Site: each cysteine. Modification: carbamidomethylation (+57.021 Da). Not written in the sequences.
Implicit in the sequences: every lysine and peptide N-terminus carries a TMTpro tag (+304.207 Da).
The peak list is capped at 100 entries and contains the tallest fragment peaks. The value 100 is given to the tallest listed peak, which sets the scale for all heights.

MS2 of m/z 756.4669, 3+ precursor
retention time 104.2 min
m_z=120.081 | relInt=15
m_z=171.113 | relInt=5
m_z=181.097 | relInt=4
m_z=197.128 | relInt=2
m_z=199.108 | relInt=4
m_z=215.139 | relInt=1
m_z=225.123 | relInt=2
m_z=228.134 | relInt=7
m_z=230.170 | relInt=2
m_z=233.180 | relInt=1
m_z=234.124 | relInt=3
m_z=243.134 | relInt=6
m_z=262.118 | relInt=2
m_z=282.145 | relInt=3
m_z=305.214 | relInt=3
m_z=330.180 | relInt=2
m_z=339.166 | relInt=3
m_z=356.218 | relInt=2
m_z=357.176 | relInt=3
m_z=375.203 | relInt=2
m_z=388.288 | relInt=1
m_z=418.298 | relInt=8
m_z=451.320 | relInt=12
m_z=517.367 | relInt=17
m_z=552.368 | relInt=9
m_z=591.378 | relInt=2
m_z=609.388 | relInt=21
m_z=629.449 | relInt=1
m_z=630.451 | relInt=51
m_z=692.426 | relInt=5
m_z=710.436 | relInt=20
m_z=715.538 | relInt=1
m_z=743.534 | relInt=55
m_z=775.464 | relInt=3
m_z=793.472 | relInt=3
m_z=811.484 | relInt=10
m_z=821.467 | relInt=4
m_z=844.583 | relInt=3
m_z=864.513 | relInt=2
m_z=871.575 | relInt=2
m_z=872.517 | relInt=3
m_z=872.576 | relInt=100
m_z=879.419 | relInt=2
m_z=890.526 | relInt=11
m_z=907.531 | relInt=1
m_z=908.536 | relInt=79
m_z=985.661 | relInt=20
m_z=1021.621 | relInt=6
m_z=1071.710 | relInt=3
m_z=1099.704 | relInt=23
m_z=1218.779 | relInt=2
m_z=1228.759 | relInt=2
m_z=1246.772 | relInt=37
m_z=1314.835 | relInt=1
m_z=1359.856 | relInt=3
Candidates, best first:
1. LVLLELNFLPTTGTK (0.99)
Mods: only the fixed ones
Monoisotopic mass: 2266.3798 Da
Precursor error: -0.4 ppm
From protein: 26S proteasome non-ATPase regulatory subunit 8 (Psmd8, F1LMQ3)
Protein positions: 124-138
Taxon: Rattus norvegicus
Observed mass: 2266.379 Da
Peak identities:
- 872.576: b5
- 908.536: y6
- 743.534: b4
- 630.451: b3
- 1246.772: b8
- 1099.704: b7
- 609.388: y3
- 710.436: y4
- 985.661: b6
- 517.367: b2
- 120.081: Imm-F
- 451.320: y1
- 890.526: y6-H2O
- 811.484: y5
- 552.368: y2
- 418.298: b1
- 228.134: internal LN
- 243.134: internal LE
- 1021.621: y7
- 171.113: internal PT-CO
- 692.426: y4-H2O
- 199.108: internal PT
- 181.097: internal PT-H2O
- 234.124: internal NF-CO
- 357.176: internal ELN
- 844.583: a5
- 339.166: internal ELN-H2O
- 305.214: cleaved tag
- 1071.710: a7
- 1359.856: b9
- 793.472: y5-H2O
- 1218.779: a8
- 591.378: y3-H2O
- 356.218: internal LLE
- 375.203: internal LNF
- 225.123: internal LE-H2O
- 262.118: internal NF
- 1228.759: b8-H2O
- 215.139: internal LE-CO
- 715.538: a4

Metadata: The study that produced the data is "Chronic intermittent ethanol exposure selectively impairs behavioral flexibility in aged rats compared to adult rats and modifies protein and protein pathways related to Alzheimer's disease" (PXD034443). Sample source (organism): Rattus norvegicus. Recorded for this sample: material: hippocampus; time: aged (70 weeks old at start); tmt mix: ethanol gavage and water gavage rats; fraction: 2. For digestion, trypsin was used. Measurements were performed with Q Exactive HF as the instrument.